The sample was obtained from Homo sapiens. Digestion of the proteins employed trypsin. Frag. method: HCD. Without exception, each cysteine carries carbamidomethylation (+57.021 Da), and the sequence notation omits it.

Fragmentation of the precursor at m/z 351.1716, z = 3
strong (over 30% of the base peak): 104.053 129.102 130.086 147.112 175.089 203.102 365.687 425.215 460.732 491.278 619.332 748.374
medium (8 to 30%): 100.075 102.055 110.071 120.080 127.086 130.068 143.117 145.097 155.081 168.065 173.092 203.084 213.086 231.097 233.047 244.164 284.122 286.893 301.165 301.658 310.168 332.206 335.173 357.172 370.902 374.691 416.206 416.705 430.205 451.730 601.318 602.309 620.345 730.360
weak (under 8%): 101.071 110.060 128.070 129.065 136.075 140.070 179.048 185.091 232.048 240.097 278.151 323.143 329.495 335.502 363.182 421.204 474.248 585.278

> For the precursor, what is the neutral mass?
The value is 1050.493 Da, the product of (m/z − 1.00728) and 3.

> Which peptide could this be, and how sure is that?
{"MATEQGRMK": 0.99}

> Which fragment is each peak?
147.112 y(1), 278.151 y(2), 491.278 y(4), 619.332 y(5), 310.168 y(5)^2, 748.374 y(6), 374.691 y(6)^2, 425.215 y(7)^2, 460.732 y(8)^2, 203.084 b(2), 129.102 y(1)-H2O, 130.086 y(1)-NH3, 474.248 y(4)-NH3, 602.309 y(5)-NH3, 301.658 y(5)-NH3^2, 730.360 y(6)-H2O, 365.687 y(6)-H2O^2, 416.206 y(7)-H2O^2, 416.705 y(7)-NH3^2, 451.730 y(8)-H2O^2, 175.089 a(2), 145.097 internal-AT-CO, 155.081 internal-AT-H2O, 173.092 internal-AT, 203.102 internal-TE-CO, 213.086 internal-TE-H2O, 231.097 internal-TE, 101.071 Q immonium, 102.055 E immonium, 104.053 M immonium

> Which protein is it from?
Leukotriene A-4 hydrolase (LTA4H, P09960), residues 558 to 566.